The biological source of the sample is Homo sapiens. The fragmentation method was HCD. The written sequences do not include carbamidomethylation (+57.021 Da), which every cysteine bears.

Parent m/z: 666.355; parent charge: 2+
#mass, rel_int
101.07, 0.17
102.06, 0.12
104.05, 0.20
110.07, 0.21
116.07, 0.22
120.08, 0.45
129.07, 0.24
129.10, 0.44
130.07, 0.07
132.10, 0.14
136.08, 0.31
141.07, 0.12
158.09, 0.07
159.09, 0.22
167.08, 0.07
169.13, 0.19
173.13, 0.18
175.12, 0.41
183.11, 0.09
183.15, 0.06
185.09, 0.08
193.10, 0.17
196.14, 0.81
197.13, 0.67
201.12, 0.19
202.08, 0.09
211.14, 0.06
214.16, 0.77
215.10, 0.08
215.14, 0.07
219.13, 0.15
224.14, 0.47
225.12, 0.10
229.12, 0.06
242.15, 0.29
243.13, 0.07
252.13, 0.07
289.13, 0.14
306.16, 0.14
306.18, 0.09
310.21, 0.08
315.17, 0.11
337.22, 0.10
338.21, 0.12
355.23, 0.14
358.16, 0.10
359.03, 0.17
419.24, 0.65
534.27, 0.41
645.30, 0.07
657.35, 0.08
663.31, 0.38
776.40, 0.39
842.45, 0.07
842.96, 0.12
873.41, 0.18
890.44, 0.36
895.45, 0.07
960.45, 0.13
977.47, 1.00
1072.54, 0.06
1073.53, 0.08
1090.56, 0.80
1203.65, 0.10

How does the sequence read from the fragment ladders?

Taking the precursor at m/z 666.355 with its charge of 2+, we get a neutral mass of 1330.695 Da.

y ladder, starting at 19.018 for water plus a proton, read from the C-terminus:
y1 175.12: +156.10 = R
y2 306.16: +131.04 = M
y3 419.24: +113.08 = L/I
y4 534.27: +115.03 = D
y5 663.31: +129.04 = E
y6 776.40: +113.09 = L/I
y7 890.44: +114.04 = N
y8 977.47: +87.03 = S
y9 1090.56: +113.09 = L/I
y10 1203.65: +113.09 = L/I
From the final y ion to the whole peptide (MH+): 128.05 = Q

b series | from N-terminus | start H+ (1.007):
b2 242.15: +241.14 = a gap that fits L/I + Q (order open)
b3 355.23: +113.08 = L/I

The matched peptide reads QLLSNLEDIMR and has a calculated mass of 1330.691 Da. The mass differences alone cannot distinguish L from I.

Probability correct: 99%
Labelled peaks:
a1 101.07
imm E 102.06
imm M 104.05
y1-NH3 158.09
LS-CO internal 173.13
y1 175.12
LS-H2O internal 183.11
LS internal 201.12
SN internal 202.08
a2 214.16
LE-CO internal 215.14
b2-H2O 224.14
b2-NH3 225.12
DI internal 229.12
b2 242.15
LE internal 243.13
y2-NH3 289.13
y2 306.16
LSN internal 315.17
b3-H2O 337.22
b3-NH3 338.21
b3 355.23
LED internal 358.16
y3 419.24
y4 534.27
y5-H2O 645.30
parent-H2O 2+ 657.35
y5 663.31
y6 776.40
y7-NH3 873.41
y7 890.44
b8-H2O 895.45
y8-NH3 960.45
y8 977.47
y9-H2O 1072.54
y9-NH3 1073.53
y9 1090.56
y10 1203.65